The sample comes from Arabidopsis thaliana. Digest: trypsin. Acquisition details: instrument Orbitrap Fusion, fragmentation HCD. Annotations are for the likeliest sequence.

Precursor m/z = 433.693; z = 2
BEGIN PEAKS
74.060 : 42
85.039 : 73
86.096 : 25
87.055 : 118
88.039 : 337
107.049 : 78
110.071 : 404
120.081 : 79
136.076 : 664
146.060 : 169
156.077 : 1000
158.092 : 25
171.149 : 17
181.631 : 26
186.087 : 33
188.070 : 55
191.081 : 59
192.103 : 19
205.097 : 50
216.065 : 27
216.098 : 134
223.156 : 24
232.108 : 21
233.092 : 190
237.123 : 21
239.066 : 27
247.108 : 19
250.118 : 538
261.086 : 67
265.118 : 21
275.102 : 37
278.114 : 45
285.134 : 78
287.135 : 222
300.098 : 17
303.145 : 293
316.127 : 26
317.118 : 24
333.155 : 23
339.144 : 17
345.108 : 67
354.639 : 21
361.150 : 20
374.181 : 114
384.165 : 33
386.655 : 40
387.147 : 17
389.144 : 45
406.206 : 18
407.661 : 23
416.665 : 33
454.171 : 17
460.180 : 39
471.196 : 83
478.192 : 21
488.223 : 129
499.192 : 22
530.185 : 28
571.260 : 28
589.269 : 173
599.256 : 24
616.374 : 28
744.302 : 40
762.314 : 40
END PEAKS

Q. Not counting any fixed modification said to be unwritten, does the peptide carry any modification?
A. The answer is no.

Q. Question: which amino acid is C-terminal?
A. H = histidine.

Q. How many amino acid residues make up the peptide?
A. Length: 7 residues.

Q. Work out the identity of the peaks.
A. 156.077 is y(1), 303.145 is y(2), 374.181 is y(3), 488.223 is y(4), 589.269 is y(5), 278.114 is b(2), 285.134 is y(2)-H2O, 471.196 is y(4)-NH3, 571.260 is y(5)-H2O, 261.086 is b(2)-NH3, 361.150 is b(3)-H2O, 87.055 is a(1), 250.118 is a(2), 158.092 is internal NA-CO, 186.087 is internal NA, 216.098 is internal TN, 237.123 is internal YT-CO, 247.108 is internal YT-H2O, 265.118 is internal YT, 287.135 is internal TNA, 333.155 is internal NAF, 74.060 is Imm-T, 110.071 is Imm-H, 120.081 is Imm-F, 136.076 is Imm-Y

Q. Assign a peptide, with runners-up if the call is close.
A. NYTNAFH
Chance of being right: 99%
Other candidates: none

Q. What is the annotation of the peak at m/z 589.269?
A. Assignment for m/z 589.269: y(5), i.e. the last 5 residues (TNAFH), charge 1+.